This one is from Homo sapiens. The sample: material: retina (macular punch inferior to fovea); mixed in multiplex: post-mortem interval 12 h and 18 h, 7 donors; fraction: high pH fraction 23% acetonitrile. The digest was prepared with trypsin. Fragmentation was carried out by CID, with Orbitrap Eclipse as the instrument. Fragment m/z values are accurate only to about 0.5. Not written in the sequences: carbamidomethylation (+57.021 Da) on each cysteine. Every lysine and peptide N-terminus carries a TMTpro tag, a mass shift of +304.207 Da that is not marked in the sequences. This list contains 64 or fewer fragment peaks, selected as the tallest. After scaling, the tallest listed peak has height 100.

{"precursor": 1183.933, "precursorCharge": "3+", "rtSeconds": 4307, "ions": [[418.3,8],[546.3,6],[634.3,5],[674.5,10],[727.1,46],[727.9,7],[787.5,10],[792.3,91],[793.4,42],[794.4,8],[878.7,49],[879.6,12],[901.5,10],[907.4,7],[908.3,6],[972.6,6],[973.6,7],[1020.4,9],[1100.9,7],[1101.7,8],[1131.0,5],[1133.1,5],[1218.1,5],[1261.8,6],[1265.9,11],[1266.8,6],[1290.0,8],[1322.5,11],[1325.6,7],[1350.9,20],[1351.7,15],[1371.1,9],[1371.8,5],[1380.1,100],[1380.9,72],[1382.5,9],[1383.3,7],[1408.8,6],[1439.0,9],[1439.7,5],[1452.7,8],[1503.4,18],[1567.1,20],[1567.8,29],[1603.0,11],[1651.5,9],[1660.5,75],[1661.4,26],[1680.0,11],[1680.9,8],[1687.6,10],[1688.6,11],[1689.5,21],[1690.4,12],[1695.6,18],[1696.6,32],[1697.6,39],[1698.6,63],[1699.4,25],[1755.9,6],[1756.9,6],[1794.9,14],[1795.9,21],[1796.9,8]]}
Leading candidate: LGAGALNAGSYASLEDTSDKLDGTASEDGR
Probability: 0.99
Modified residues: only the fixed ones; Calculated monoisotopic mass: 3548.7728 Da; Intensity explained: 47%; Protein's organism: Homo sapiens; Residues the ladder does not order: G2-A5, G9-A12, S13-D16, T17-S18, G23-T24, A25-R30
Fragment annotation: 1380.1 is b22++, 792.3 is y8, 878.7 is y14++, 727.1 is y11++, 793.4 is y8 M+1, 1567.8 is y12, 1567.1 is y29++, 1794.9 is b16, 1680.0 is b15 or b29-NH3++, 1265.9 is b20++, 1322.5 is b21++, 674.5 is b5, 901.5 is b7, 787.5 is b6, 1382.5 is y24++, 1439.0 is y25++, 1020.4 is y10, 418.3 is b1, 1290.0 is y22++, 1452.7 is y11, 1100.9 is y18++, 907.4 is y9, 1755.9 is y14, 972.6 is b8, 1756.9 is y14 M+1, 1261.8 is b11-H2O, 634.3 is y6